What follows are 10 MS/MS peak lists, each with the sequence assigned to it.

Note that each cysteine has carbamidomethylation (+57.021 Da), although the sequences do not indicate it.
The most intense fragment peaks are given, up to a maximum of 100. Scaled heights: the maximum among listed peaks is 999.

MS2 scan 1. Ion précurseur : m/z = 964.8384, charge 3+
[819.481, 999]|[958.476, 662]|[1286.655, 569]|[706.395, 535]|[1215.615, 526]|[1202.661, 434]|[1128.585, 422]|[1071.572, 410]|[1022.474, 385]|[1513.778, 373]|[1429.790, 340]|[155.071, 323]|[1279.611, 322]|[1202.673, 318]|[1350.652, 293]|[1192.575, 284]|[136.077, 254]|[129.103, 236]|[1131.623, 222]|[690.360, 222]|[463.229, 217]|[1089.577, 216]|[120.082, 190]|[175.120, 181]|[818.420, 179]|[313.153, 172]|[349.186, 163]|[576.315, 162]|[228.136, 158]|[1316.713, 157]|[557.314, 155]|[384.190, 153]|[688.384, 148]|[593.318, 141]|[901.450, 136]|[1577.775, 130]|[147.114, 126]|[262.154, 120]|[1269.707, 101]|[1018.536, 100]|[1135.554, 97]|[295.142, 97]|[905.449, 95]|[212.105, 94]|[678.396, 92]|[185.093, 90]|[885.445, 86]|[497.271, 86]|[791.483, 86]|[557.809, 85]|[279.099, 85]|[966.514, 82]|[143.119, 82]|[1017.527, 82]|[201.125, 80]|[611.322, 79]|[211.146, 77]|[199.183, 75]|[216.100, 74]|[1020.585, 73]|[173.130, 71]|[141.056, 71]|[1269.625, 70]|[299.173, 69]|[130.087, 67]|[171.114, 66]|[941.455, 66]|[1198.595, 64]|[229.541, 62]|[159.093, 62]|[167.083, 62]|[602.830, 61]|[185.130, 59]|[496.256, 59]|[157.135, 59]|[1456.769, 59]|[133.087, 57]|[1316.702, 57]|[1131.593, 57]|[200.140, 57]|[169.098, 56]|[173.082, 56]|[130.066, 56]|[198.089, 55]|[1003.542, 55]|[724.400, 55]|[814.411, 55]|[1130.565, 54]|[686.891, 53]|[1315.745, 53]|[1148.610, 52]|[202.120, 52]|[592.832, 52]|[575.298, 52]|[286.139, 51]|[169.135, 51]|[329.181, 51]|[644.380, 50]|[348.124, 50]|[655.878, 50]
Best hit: LPLSHSALPSQALGGIASGLGM[Oxidation]QNLNSSR (99%)
Molecular formula: C122H206N38O41S
Residues whose order the peaks leave open: L1-P2, L3-A7, P9-Q11, G21-M22
Peaks accounted for:
  819.481 b8
  958.476 y9-CH4SO
  1286.655 y13-CH4SO
  706.395 b7
  1215.615 y12-CH4SO
  1202.661 b12
  1128.585 y11-CH4SO
  1022.474 y9
  1513.778 y16-CH4SO
  1429.790 b15
  1279.611 y12
  1350.652 y13
  1192.575 y11
  1131.623 b11
  690.360 y6
  463.229 y4
  175.120 y1
  818.420 y7
  313.153 internal PSQ
  349.186 y3
  576.315 y5
  228.136 internal NL
  557.314 b11-H2O++
  384.190 internal PSQA
  688.384 b7-H2O
  593.318 b12-NH3++
  901.450 y8-CH4SO
  1577.775 y16
  262.154 y2
  1135.554 y10
  295.142 internal PSQ-H2O
  678.396 a7
  185.093 internal PS
  497.271 internal PSQAL
  791.483 a8
  557.809 b11-NH3++
  143.119 internal LG-CO
  201.125 internal LS
  211.146 b2
  216.100 internal SQ
  173.130 internal LS-CO
  299.173 internal ALGG
  171.114 internal LG
  167.083 internal PS-H2O
  185.130 internal AL
  157.135 internal AL-CO
  1456.769 y15-CH4SO
  200.140 internal NL-CO
  198.089 internal SQ-H2O
  686.891 b14++
  1315.745 b13
  592.832 b12-H2O++

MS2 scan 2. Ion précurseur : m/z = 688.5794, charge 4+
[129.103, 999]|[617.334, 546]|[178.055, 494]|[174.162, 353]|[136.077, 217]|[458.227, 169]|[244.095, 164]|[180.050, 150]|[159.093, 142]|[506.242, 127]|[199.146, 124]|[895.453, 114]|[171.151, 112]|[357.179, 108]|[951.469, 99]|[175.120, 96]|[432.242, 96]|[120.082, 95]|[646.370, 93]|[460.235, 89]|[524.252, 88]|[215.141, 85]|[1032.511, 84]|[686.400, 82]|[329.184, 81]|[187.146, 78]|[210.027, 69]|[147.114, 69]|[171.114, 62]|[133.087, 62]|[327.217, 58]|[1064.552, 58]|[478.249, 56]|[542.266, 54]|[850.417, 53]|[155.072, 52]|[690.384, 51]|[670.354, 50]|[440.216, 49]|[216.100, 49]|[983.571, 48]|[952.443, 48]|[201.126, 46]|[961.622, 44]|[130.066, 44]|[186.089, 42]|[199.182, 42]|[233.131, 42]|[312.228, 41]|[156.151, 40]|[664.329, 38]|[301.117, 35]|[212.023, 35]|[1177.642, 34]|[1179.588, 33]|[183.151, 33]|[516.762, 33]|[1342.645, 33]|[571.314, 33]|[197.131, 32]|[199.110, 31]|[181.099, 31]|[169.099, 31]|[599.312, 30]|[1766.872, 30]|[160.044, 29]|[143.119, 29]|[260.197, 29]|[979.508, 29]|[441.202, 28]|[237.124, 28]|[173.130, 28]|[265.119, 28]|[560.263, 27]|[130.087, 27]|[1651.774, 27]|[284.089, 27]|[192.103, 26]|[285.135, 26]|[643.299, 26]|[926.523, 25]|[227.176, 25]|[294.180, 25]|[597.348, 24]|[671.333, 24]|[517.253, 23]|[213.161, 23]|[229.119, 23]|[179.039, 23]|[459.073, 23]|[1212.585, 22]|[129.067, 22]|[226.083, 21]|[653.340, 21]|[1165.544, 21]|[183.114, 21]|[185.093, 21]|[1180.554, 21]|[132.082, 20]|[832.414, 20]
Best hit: YTGDNSPYSPTIIYFHGNAGNIGHR (90%)
Molecular formula: C123H175N35O38
Residues whose order the peaks leave open: Y1-T2, G3-I13, G17-A19, G20-H24
Peaks accounted for:
  136.077 imm. Y
  895.453 y9
  175.120 y1
  120.082 imm. F
  1032.511 y10
  233.131 y4-NH3++
  1179.588 y11
  516.762 y10++
  1342.645 y12
  237.124 a2
  265.119 b2
  653.340 y6

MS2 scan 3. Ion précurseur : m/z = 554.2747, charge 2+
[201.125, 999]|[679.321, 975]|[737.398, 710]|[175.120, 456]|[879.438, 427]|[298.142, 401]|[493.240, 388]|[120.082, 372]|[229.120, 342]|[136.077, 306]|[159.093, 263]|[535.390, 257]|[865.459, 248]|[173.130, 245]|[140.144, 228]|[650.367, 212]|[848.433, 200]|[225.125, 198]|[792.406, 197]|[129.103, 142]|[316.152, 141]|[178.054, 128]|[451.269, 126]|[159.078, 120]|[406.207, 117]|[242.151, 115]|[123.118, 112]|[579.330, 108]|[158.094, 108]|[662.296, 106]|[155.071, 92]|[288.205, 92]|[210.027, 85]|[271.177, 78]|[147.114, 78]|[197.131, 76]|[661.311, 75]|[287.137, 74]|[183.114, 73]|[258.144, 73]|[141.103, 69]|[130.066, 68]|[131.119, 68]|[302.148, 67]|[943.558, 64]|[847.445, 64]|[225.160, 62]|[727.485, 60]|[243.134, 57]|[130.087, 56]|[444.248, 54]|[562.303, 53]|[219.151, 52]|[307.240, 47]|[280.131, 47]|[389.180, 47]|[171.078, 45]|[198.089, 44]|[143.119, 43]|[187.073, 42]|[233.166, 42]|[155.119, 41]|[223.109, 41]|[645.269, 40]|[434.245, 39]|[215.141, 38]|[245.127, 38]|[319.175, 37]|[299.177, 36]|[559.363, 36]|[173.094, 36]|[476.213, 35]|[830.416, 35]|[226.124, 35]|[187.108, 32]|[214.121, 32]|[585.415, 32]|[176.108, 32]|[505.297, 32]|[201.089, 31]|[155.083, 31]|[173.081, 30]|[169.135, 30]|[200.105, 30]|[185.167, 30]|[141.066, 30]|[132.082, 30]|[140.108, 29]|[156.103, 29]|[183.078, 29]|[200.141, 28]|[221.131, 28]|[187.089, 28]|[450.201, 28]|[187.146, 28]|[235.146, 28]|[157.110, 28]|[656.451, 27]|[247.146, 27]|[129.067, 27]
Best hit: DLSIWSSGSR (99%)
Molecular formula: C47H74N14O17
Residues whose order the peaks leave open: D1-L2, G8-S9
Peaks accounted for:
  201.125 a2
  679.321 y6
  175.120 y1
  879.438 y8
  298.142 b3-H2O
  493.240 y5
  229.120 b2
  159.093 imm. W
  792.406 y7
  316.152 b3
  406.207 y4
  158.094 y1-NH3
  662.296 y6-NH3
  661.311 y6-H2O
  302.148 y3-NH3
  389.180 y4-NH3
  245.127 y2-NH3
  319.175 y3
  476.213 y5-NH3
  157.110 y1-H2O

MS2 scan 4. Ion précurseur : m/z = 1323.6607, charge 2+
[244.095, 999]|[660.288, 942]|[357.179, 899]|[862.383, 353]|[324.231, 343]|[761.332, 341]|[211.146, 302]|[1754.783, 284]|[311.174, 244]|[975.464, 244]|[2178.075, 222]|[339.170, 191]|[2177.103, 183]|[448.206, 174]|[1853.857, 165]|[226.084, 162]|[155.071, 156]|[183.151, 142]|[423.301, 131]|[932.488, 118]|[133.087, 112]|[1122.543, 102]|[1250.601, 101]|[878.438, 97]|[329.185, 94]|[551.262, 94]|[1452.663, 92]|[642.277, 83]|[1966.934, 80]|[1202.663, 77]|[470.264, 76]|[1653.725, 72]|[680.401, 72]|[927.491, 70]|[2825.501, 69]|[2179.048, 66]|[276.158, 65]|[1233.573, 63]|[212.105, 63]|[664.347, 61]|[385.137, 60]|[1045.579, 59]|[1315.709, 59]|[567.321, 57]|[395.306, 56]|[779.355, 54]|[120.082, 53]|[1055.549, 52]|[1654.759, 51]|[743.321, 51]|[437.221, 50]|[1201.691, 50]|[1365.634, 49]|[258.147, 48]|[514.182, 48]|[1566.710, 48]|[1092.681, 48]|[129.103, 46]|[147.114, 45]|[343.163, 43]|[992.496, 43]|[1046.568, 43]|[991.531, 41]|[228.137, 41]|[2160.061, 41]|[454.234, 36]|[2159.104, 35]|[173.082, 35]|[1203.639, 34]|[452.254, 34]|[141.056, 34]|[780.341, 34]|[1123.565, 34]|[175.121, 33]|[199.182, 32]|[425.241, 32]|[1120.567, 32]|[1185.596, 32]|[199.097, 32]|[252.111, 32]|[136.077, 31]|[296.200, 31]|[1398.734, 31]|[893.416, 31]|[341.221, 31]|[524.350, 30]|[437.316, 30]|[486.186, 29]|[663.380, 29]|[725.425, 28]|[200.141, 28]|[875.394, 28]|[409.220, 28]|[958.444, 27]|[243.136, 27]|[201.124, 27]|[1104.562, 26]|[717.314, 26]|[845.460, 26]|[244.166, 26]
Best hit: ENIIPLLVTSNSDQFLTTPDGDEK (99%)
Molecular formula: C115H184N28O43
Residues whose order the peaks leave open: E1-N2, P19-D20, G21-D22
Peaks accounted for:
  244.095 b2
  660.288 y6
  357.179 b3
  862.383 y8
  324.231 internal IIP
  761.332 y7
  211.146 internal IP
  1754.783 y16
  975.464 y9
  339.170 b3-H2O
  2177.103 y20
  448.206 y4
  1853.857 y17
  226.084 b2-H2O
  183.151 internal IP-CO
  423.301 internal PLLV
  1122.543 y10
  1250.601 y11
  329.185 a3
  1452.663 y13
  642.277 y6-H2O
  1966.934 y18
  470.264 b4
  1653.725 y15
  680.401 b6
  276.158 y2
  1233.573 y11-NH3
  385.137 internal PDGD
  567.321 b5
  120.082 imm. F
  743.321 y7-H2O
  1365.634 y12
  258.147 y2-H2O
  514.182 internal PDGDE
  1566.710 y14
  129.103 y1-H2O
  147.114 y1
  228.137 internal NI
  2160.061 y20-NH3
  452.254 b4-H2O
  341.221 internal NII
  524.350 internal PLLVT
  437.316 internal IIPL
  663.380 b6-NH3
  200.141 internal NI-CO
  958.444 y9-NH3
  201.124 internal VT

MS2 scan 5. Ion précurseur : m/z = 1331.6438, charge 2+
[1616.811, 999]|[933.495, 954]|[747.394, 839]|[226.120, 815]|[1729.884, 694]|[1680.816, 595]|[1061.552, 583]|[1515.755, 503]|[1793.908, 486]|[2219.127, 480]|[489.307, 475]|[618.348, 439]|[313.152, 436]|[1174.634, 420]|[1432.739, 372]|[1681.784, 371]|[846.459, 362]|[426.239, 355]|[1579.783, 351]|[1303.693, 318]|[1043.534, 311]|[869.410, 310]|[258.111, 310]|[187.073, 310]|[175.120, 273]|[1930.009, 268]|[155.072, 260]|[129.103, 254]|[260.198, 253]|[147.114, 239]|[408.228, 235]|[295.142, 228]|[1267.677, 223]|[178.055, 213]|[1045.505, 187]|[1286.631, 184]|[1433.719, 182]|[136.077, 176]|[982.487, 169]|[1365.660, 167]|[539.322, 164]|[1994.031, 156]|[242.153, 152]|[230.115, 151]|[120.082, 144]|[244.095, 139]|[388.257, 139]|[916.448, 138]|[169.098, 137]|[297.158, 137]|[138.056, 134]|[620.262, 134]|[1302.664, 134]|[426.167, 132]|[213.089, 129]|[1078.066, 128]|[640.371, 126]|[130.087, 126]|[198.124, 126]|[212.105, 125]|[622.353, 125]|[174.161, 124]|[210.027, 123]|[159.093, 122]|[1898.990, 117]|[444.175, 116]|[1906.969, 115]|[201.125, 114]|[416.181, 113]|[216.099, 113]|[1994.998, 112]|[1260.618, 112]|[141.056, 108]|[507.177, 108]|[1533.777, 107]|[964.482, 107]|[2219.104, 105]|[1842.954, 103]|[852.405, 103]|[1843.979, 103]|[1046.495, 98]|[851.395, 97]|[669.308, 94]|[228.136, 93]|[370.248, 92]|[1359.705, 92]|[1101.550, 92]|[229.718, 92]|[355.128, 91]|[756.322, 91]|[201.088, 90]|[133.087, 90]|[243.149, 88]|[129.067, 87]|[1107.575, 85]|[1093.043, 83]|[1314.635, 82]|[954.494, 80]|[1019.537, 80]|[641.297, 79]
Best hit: GEGEAPQSLLTM[Oxidation]EEIQSVEETQIK (99%)
Molecular formula: C111H184N28O45S
Residues whose order the peaks leave open: G1-E2, E4-A5, P6-Q7
Peaks accounted for:
  1616.811 y14-CH4SO
  933.495 y8
  747.394 y6
  226.120 internal PQ
  1680.816 y14
  1061.552 y9
  1515.755 y13-CH4SO
  1793.908 y15
  489.307 y4
  618.348 y5
  313.152 internal PQS
  1174.634 y10
  1432.739 y12
  846.459 y7
  426.239 internal PQSL
  1579.783 y13
  1303.693 y11
  1043.534 y9-H2O
  869.410 b9
  258.111 internal GEA
  187.073 b2
  1930.009 y17-CH4SO
  129.103 y1-H2O
  260.198 y2
  147.114 y1
  295.142 internal PQS-H2O
  1286.631 y11-NH3
  982.487 b10
  539.322 internal PQSLL
  1994.031 y17
  242.153 internal IQ
  230.115 internal TQ
  244.095 b3
  388.257 y3
  916.448 y8-NH3
  169.098 internal AP
  297.158 internal APQ
  426.167 b5-H2O
  640.371 internal PQSLLT
  130.087 y1-NH3
  198.124 internal PQ-CO
  212.105 internal TQ-H2O
  444.175 b5
  1906.969 y16
  201.125 internal SL
  416.181 a5
  216.099 a3
  507.177 internal TM[Oxidation]EE
  964.482 b10-H2O
  2219.104 y19
  852.405 b9-H2O isotope
  851.395 b9-H2O
  370.248 y3-H2O
  1101.550 y19-NH3++
  355.128 b4-H2O
  756.322 b8
  201.088 internal EA
  954.494 a10

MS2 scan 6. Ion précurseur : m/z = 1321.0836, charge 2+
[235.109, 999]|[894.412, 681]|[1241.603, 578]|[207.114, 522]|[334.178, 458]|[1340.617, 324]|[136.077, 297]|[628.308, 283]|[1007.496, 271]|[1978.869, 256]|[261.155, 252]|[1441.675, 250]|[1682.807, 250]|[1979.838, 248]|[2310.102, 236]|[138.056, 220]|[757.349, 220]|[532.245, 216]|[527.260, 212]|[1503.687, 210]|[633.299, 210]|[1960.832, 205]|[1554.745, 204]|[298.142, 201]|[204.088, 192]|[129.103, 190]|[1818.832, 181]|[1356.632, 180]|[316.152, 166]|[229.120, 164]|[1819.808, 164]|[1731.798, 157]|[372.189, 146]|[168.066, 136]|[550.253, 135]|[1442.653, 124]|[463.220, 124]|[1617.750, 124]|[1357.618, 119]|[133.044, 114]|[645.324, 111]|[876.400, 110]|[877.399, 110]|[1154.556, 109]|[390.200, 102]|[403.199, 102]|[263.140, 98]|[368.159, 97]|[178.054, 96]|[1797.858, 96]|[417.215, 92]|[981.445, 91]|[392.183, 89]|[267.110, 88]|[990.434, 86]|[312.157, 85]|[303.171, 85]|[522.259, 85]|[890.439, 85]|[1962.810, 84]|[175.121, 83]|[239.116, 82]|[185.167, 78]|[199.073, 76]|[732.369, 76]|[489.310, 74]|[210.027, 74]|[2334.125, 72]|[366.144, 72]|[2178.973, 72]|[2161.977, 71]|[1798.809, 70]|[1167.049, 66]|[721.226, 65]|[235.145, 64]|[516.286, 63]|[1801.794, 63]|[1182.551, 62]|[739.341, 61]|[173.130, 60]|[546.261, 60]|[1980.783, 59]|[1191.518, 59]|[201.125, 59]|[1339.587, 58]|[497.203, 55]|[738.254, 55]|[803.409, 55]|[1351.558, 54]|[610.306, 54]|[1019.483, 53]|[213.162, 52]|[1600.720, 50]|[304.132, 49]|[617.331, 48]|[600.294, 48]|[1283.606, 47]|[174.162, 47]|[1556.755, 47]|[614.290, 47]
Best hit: AYVESICSNNFDSFLHETHENK (99%)
Molecular formula: C114H165N31O40S
Residues whose order the peaks leave open: A1-Y2, N21-K22
Peaks accounted for:
  235.109 b2
  894.412 y7
  1241.603 y10
  207.114 a2
  334.178 b3
  136.077 imm. Y
  628.308 y5
  1007.496 y8
  1978.869 y16
  261.155 y2
  757.349 y6
  532.245 b5-H2O
  527.260 y4
  1503.687 y12
  1960.832 y16-H2O
  298.142 internal VES-H2O
  129.103 y1-H2O
  1818.832 y15
  1356.632 y11
  316.152 internal VES
  229.120 internal VE
  1731.798 y14
  372.189 y3-H2O
  550.253 b5
  463.220 b4
  1617.750 y13
  133.044 imm. C(cam)
  645.324 b6-H2O
  876.400 y7-H2O
  877.399 y7-NH3
  1154.556 y9
  390.200 y3
  263.140 internal YV
  368.159 internal HET
  392.183 internal YVE
  267.110 internal HE
  522.259 a5
  239.116 internal TH
  2178.973 y18
  2161.977 y18-NH3
  235.145 internal YV-CO
  1801.794 y15-NH3
  739.341 y6-H2O
  173.130 internal SI-CO
  201.125 internal SI
  1339.587 y11-NH3
  497.203 internal FDSF
  610.306 y5-H2O
  1600.720 y13-NH3

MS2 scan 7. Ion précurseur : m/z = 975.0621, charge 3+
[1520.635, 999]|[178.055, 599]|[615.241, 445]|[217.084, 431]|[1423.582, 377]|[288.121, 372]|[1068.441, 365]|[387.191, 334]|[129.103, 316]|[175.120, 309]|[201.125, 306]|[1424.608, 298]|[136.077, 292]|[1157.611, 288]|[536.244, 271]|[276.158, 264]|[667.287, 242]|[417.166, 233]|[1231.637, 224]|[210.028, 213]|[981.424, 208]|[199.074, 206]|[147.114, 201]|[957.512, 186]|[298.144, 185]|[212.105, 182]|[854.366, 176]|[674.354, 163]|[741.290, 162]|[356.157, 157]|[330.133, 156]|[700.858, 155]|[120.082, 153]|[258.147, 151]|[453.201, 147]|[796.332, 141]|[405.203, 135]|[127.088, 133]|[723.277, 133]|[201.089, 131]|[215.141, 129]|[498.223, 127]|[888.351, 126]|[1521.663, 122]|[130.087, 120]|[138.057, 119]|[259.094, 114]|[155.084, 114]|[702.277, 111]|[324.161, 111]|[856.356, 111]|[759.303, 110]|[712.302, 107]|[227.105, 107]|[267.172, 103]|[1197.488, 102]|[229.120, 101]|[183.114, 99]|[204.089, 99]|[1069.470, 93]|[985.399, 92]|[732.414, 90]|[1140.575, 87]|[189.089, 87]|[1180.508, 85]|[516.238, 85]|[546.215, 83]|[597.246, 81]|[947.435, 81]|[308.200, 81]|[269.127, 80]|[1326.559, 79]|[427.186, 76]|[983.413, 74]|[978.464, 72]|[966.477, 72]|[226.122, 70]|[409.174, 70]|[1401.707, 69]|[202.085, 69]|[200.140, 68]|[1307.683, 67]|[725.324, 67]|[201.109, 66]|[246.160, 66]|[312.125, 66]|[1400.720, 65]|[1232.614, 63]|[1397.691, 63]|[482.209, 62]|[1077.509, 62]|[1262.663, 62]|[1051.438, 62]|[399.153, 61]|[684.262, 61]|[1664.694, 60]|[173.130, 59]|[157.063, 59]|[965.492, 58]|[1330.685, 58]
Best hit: EVSEAEPGGGSSGDSGPPEESGQEMMEEK (99%)
Molecular formula: C115H179N31O54S2
Residues whose order the peaks leave open: E1-V2, S3-A5, E6-D14, S15-G16, P18-E19, G22-Q23
Peaks accounted for:
  1520.635 y13
  1423.582 y12
  288.121 internal SEA
  1068.441 y9
  387.191 y3-H2O
  129.103 y1-H2O
  201.125 a2
  536.244 y4
  276.158 y2
  667.287 y5
  417.166 internal SEAE
  981.424 y8
  147.114 y1
  298.144 b3-H2O
  212.105 internal PGG
  330.133 internal EAE
  258.147 y2-H2O
  453.201 internal PPEE
  796.332 y6
  405.203 y3
  498.223 b5-H2O
  130.087 y1-NH3
  324.161 internal PPE
  712.302 y12++
  1197.488 y10
  229.120 b2
  516.238 b5
  269.127 internal PGGG
  427.186 b4-H2O
  202.085 internal GGS
  482.209 y8-H2O++
  1664.694 y15

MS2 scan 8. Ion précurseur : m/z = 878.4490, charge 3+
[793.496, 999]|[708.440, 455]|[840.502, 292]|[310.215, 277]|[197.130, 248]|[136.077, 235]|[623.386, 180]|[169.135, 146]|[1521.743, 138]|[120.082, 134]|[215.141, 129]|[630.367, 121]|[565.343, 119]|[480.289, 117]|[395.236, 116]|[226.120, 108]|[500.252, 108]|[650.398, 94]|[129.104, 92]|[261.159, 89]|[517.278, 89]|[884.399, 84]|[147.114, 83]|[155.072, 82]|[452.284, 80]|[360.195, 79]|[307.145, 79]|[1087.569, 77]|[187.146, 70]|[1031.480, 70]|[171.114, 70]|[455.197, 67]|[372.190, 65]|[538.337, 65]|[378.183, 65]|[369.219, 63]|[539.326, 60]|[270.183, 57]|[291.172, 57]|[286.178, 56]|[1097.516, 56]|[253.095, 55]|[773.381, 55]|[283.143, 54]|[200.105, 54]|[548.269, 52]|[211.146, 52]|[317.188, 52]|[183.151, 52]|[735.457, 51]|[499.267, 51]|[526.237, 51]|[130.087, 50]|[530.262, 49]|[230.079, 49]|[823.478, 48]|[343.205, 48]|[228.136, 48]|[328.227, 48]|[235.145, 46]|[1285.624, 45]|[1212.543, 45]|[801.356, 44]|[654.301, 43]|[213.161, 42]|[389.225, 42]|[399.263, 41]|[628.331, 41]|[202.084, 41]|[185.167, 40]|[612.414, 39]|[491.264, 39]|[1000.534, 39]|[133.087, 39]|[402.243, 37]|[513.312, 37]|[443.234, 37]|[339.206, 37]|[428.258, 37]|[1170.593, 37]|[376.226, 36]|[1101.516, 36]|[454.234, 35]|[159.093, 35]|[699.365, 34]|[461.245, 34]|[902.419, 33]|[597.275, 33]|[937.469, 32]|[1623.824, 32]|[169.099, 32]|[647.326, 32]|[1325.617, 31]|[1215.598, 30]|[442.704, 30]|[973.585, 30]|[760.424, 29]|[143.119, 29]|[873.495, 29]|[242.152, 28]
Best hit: LTLAPVYTSPQLDM[Oxidation]SCPLLQQNK (90%)
Molecular formula: C115H189N29O37S2
Residues whose order the peaks leave open: L1-T2, P5-M14, P17-L18
Peaks accounted for:
  840.502 y7
  310.215 b3-H2O
  197.130 b2-H2O
  136.077 imm. Y
  215.141 b2
  630.367 y5
  500.252 y4-NH3
  129.104 y1-H2O
  261.159 y2
  517.278 y4
  147.114 y1
  360.195 internal PVY
  1087.569 y9
  187.146 a2
  372.190 y3-NH3
  286.178 internal TLA
  499.267 y4-H2O
  130.087 y1-NH3
  823.478 y7-NH3
  328.227 b3
  399.263 b4
  1000.534 y8
  339.206 internal PQL
  454.234 internal PQLD
  461.245 internal PVYT
  1623.824 y14-CH4SO

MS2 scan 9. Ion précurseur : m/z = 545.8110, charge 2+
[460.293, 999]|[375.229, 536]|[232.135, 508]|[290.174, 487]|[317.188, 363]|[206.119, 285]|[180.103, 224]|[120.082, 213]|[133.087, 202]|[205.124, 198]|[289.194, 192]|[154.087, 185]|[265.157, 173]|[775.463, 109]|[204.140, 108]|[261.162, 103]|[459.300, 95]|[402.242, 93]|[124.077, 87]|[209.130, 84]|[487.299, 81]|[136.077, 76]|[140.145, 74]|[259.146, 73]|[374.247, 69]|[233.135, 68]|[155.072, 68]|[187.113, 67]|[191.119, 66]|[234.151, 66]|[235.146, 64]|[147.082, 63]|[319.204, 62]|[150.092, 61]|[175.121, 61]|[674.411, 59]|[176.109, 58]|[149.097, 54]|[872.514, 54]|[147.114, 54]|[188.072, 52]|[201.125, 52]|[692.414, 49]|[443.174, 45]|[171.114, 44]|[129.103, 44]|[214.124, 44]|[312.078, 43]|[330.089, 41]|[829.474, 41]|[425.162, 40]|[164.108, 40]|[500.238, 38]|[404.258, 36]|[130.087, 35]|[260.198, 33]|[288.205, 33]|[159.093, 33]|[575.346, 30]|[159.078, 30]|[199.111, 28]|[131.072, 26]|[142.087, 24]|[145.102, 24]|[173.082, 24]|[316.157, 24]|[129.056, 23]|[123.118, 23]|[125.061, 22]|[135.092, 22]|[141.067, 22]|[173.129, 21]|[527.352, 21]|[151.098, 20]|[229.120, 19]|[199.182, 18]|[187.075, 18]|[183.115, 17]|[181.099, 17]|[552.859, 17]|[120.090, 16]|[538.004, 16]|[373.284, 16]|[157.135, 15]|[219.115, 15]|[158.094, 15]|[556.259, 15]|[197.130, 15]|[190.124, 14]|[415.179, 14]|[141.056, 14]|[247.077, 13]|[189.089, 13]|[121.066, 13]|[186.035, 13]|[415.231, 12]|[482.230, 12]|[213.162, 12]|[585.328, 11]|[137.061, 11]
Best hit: FAPTVSDLLK (90%)
Molecular formula: C51H83N11O15
Residues whose order the peaks leave open: F1-A2, S6-D7
Peaks accounted for:
  120.082 imm. F
  775.463 y7
  191.119 a2
  674.411 y6
  872.514 y8
  147.114 y1
  129.103 y1-H2O
  130.087 y1-NH3
  260.198 y2
  575.346 y5
  373.284 y3
  219.115 b2

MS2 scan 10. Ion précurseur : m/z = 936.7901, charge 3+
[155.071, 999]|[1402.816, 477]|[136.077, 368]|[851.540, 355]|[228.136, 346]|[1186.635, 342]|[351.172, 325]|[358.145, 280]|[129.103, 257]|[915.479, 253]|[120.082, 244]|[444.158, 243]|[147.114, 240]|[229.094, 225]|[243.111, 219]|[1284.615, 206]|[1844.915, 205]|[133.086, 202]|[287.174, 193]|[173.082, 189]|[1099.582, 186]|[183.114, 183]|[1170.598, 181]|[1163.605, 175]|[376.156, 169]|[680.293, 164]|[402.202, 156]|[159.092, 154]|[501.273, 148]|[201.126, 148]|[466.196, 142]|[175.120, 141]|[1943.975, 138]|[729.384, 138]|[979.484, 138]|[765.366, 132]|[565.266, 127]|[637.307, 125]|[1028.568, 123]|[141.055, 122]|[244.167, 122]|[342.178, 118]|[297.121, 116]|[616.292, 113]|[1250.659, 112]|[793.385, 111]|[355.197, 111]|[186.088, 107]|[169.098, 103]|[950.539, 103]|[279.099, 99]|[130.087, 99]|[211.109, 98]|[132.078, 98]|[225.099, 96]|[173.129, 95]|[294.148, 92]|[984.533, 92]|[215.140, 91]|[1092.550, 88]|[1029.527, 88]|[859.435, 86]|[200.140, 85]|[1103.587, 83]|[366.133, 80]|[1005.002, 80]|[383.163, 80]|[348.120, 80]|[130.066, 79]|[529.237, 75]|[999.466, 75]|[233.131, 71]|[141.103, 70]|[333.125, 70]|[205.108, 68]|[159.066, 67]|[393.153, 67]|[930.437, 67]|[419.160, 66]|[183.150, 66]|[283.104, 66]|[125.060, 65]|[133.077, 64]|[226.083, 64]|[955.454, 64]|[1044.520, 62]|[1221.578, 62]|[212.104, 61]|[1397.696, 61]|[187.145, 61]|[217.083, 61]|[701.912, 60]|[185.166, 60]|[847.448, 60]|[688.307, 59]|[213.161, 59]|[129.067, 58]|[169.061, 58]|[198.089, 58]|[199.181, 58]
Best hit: INQGQM[Oxidation]LVTFADSHSALSVLDVDGM[Oxidation]K (90%)
Molecular formula: C119H194N32O42S2
Residues whose order the peaks leave open: I1-N2, Q3-M6, L7-S15, S18-V19
Peaks accounted for:
  228.136 b2
  1186.635 y12-CH4SO
  351.172 y3
  129.103 y1-H2O
  915.479 y9-CH4SO
  120.082 imm. F
  147.114 y1
  1844.915 y18-CH4SO
  287.174 y3-CH4SO
  1163.605 y11
  680.293 y6
  402.202 y4-CH4SO
  466.196 y4
  1943.975 y19-CH4SO
  729.384 y7-CH4SO
  979.484 y9
  565.266 y5
  1028.568 y10-CH4SO
  616.292 y6-CH4SO
  793.385 y7
  130.087 y1-NH3
  211.109 b2-NH3
  294.148 y2
  1092.550 y10
  200.140 a2
  688.307 b6

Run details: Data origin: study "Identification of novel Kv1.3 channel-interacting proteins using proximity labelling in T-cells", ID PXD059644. The sample is from Homo sapiens. Digestion: trypsin. Acquisition instrument: Q Exactive. Where isotope peaks gave a fragment's charge, it was converted to its singly charged m/z.